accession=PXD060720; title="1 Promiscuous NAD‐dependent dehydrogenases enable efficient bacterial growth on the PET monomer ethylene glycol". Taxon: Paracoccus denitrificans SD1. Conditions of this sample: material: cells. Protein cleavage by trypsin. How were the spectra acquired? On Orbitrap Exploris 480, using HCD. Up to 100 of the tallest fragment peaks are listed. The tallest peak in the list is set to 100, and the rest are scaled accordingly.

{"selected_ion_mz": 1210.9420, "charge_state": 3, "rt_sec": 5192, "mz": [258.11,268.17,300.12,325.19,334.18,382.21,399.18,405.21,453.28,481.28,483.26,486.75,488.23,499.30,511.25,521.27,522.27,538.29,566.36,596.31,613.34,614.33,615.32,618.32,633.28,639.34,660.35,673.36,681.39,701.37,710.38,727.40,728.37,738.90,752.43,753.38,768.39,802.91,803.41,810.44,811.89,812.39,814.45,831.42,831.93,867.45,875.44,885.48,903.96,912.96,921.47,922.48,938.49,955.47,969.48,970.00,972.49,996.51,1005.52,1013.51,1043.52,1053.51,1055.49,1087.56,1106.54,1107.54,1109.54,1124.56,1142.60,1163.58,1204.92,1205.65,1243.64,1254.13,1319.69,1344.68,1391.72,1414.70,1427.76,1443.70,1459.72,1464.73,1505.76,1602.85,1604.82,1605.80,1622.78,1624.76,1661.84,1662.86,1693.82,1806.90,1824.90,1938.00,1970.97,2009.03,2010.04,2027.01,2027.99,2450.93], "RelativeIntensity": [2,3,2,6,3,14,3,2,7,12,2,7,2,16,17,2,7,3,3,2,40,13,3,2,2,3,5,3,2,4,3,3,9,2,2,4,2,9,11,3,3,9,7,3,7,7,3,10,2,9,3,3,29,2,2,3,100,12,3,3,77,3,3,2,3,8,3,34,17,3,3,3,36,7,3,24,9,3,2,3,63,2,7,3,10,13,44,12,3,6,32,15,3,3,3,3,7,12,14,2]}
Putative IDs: {"ADPNLKLDEQPGLNVGYLAYN(deam)TTVAPFDNPQVR": "high, 99%"}
Modifications: deamidation on N21; Elemental formula: C162H248N42O53; Precursor error: +1.1 ppm; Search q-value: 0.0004; Organism: Paracoccus denitrificans; Measured neutral mass: 3629.804 Da; Order taken from the database: A1-L5, P11-L13, P30-R33
Fragment matches:
mz,ion
972.49,y8+
1043.52,y9+
1459.72,y13+
1622.78,y14+
613.34,y5+
1243.64,y11+
1124.56,b10+
1693.82,y15+
1344.68,y12+
1142.60,y10+
511.25,b5+
499.30,y4+
1806.90,y16+
382.21,internal-PGLN
2027.01,y18+
996.51,b9+
481.28,internal-PGLNV
803.41,b15++ iso1
1604.82,b15+
1391.72,b13+
728.37,y6+
802.91,b15++
912.96,b17++
1107.54,b10-NH3+
1505.76,b14+
867.45,b8+
522.27,y9++
453.28,internal-PNLK
486.75,y8++
1254.13,y23++
325.19,internal-PNL
753.38,b14++
831.42,b16++
1824.90,b17+
334.18,internal-GYL
1443.70,b27-NH3++
1204.92,p-H2O+++
875.44,y7+
1938.00,b18+
268.17,internal-PGL
2009.03,b19+
811.89,y14++
1661.84,b16+
1106.54,b10-H2O+
639.34,b6+
538.29,internal-PGLNVG
752.43,b7+
405.21,internal-GYLA
955.47,y8-NH3+
903.96,y16++
258.11,internal-EQ
596.31,y5-NH3+